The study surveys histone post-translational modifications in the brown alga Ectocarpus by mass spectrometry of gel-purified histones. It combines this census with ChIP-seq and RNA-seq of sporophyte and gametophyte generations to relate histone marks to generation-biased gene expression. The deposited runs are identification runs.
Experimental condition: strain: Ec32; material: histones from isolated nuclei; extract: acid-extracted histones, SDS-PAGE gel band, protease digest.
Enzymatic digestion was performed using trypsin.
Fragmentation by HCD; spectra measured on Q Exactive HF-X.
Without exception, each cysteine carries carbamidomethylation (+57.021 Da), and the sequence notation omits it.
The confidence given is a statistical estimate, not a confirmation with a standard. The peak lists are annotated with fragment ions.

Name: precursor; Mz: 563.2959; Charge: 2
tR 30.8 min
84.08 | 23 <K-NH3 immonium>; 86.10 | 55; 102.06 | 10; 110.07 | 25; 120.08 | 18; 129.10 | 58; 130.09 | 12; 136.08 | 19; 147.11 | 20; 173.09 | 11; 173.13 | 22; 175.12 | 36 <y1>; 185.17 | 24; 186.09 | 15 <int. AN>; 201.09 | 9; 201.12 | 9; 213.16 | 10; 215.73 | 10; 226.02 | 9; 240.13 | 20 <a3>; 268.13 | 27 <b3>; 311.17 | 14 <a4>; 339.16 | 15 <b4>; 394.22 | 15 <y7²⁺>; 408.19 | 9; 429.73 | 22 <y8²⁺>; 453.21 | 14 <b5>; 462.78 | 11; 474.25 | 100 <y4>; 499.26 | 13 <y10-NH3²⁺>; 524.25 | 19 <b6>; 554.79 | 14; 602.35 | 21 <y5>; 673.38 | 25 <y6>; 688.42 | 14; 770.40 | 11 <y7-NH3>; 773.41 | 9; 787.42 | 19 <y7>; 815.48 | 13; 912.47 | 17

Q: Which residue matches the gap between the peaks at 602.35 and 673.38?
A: With a residue mass of 71.04, alanine (A) matches the gap of 71.03.

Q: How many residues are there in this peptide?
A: A total of 11 residues.

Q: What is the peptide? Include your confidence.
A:
1) (pyro)-QGVANAKPAMR [99%]

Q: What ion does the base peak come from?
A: Identity of m/z 474.25: y4 - the last 4 residues (PAMR), charge 1+.